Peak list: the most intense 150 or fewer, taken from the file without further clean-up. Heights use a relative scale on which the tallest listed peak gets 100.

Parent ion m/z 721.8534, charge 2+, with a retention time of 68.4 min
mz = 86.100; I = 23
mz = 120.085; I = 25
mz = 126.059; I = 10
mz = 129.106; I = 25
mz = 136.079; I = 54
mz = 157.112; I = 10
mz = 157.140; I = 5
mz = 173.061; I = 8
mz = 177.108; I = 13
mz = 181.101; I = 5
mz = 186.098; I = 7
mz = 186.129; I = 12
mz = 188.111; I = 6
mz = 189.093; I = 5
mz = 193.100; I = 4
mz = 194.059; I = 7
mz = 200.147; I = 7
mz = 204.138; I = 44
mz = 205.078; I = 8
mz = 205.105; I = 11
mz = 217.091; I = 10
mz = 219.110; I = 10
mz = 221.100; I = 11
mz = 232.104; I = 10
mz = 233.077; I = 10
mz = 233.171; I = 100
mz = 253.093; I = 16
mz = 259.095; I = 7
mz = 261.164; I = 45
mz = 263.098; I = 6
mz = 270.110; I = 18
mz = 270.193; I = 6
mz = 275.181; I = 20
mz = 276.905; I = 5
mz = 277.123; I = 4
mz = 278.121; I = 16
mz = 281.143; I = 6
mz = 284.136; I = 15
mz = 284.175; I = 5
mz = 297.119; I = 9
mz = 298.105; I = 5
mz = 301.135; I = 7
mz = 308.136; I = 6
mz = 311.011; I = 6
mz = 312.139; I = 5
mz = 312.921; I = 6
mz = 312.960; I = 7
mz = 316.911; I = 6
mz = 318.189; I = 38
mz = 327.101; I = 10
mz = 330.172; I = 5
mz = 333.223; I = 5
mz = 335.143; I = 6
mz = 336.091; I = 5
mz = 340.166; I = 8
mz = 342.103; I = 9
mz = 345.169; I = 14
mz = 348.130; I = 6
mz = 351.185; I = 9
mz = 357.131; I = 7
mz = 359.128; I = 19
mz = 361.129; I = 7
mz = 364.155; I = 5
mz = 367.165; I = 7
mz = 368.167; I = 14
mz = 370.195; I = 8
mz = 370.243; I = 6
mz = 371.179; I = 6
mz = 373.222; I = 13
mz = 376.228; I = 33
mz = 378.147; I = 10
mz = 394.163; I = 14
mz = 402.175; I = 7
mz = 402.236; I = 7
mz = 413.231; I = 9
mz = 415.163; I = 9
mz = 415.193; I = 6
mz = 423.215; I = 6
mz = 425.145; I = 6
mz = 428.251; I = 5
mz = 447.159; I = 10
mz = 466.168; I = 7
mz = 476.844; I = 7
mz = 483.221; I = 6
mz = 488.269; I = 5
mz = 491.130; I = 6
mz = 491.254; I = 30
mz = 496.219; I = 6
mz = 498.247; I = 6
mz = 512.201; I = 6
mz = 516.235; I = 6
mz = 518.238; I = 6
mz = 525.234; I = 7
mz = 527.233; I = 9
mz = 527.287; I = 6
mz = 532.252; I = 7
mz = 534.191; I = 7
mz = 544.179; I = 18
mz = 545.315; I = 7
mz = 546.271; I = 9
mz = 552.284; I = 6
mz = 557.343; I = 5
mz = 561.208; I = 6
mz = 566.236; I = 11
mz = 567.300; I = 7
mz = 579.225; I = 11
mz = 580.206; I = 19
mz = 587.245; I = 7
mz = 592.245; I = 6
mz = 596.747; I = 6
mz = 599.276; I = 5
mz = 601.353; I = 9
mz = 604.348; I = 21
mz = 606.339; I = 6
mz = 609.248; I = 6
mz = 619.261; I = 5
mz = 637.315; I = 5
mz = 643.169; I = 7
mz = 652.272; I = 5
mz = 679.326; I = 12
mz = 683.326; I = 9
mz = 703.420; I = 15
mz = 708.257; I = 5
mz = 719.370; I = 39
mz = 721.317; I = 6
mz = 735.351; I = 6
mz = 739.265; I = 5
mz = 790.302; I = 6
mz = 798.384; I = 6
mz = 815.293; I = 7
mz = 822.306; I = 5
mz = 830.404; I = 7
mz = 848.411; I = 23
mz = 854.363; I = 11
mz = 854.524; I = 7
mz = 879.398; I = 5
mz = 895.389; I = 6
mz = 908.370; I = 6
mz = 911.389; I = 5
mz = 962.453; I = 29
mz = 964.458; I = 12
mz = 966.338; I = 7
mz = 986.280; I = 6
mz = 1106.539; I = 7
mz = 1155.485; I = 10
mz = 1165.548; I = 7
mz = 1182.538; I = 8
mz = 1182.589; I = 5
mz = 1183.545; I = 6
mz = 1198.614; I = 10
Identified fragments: 233.171 is a2 | 136.079 is imm Y | 261.164 is b2 | 204.138 is y2 | 719.370 is y7 | 318.189 is b3 | 376.228 is y4 | 491.254 is y5 | 962.453 is y9 | 120.085 is imm F | 129.106 is y1-H2O | 848.411 is y8 | 86.100 is a1 | 604.348 is y6 | 275.181 is y3 | 359.128 is internal NED | 368.167 is internal FGY | 186.129 is y2-H2O | 351.185 is y7-H2O++ | 1182.538 is y11 | 830.404 is y8-H2O | 1165.548 is y11-NH3 | 335.143 is internal GYN | 1183.545 is y11 isotope | 330.172 is internal IDT
Suggested sequence: LFGYNEDIDTAGK
ID confidence: 99%
Also possible: none close
Mods: none
Elemental formula: C64H95N15O23
Calculated monoisotopic mass: 1441.6725 Da
Mass error: +13.7 ppm
Bond coverage: 10 of 12
Precursor neutral mass: 1441.692 Da

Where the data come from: Proteins were subjected to digestion with trypsin. Source instrument: Q Exactive.